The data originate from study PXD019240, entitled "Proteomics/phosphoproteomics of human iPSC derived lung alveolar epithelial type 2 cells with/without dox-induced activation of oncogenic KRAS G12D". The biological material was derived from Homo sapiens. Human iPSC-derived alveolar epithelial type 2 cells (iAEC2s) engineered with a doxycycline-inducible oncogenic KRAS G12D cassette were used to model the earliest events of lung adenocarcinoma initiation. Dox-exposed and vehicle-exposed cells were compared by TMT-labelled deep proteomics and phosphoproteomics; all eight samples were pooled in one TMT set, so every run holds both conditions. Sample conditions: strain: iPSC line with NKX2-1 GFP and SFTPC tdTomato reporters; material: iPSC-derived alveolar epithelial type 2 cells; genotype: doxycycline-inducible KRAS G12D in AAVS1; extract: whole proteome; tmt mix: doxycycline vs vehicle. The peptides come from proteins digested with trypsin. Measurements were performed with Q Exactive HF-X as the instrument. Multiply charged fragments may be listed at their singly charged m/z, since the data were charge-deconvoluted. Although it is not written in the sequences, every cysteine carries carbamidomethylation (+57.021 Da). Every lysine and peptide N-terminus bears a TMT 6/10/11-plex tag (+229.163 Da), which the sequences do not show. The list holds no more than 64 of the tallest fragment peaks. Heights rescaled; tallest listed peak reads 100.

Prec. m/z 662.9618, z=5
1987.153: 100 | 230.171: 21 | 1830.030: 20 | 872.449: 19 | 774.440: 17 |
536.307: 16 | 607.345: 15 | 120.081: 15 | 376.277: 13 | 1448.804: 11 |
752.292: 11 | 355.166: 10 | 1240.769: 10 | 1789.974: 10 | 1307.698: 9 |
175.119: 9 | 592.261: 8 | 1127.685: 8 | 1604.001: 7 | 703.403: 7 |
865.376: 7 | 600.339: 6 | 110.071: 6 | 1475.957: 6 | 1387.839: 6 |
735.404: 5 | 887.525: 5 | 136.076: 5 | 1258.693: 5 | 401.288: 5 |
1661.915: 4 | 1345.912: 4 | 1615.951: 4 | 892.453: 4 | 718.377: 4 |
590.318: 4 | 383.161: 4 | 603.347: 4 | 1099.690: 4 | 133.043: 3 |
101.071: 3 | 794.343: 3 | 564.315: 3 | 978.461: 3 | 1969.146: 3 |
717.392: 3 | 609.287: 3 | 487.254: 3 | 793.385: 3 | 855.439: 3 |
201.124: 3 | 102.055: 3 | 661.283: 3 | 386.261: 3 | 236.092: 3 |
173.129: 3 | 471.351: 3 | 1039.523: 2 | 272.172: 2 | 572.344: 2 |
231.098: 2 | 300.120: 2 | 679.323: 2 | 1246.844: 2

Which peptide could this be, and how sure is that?
- SCN[+0.9840]CLLLKVNQIGSVTESLQACK, 0.98

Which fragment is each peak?
imm(Q) 101.071, imm(E) 102.055, imm(C(cam)) 133.043, whole tag 230.171, y1 376.277, y2 536.307, y3-NH3 590.318, b3 592.261, y3 607.345, y4-H2O 717.392, y4-NH3 718.377, y4 735.404, b4 752.292, b9(2+) 774.440, b5 865.376, b6 978.461, b8 1448.804, b10 1661.915, b11 1789.974